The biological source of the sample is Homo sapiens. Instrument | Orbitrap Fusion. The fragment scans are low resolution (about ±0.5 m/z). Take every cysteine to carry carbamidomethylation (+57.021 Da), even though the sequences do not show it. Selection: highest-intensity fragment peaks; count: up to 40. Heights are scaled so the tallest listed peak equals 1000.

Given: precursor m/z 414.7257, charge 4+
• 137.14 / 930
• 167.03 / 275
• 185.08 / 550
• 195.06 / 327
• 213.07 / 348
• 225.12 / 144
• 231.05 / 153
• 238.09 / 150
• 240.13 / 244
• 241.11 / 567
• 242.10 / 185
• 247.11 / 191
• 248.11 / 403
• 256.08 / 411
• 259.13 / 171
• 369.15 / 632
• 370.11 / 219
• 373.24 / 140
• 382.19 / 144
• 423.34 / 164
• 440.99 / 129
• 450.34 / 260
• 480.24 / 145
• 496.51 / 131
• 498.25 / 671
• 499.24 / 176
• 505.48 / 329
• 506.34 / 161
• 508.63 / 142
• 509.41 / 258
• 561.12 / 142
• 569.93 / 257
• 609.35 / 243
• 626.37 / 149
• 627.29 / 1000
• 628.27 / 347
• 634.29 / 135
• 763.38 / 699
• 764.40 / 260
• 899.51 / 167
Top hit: LQEEEQK(+8.01)K(+8.01)EELAR(+10.01) (confidence 99%)
Modified residues: a heavy SILAC label on K7, a heavy SILAC label on K8 and a heavy SILAC label on R13; Molecular formula: C50[13C]18H116N12[15N]8O26; From protein: Targeting protein for Xklp2 (TPX2, Q9ULW0); Measured neutral mass: 1654.874 Da
Peak labels:
- y1-H2O, 167.03
- y1, 185.08
- b2-NH3, 225.12
- y2-H2O, 238.09
- y2, 256.08
- y3, 369.15
- y3 isotope, 370.11
- y6-H2O++, 373.24
- y6++, 382.19
- y7++, 450.34
- y4-H2O, 480.24
- y4, 498.25
- y4 isotope, 499.24
- y9-H2O++, 569.93
- y5-H2O, 609.35
- y5, 627.29
- y5 isotope, 628.27
- y10-H2O++, 634.29
- y6, 763.38
- y6 isotope, 764.40
- y7, 899.51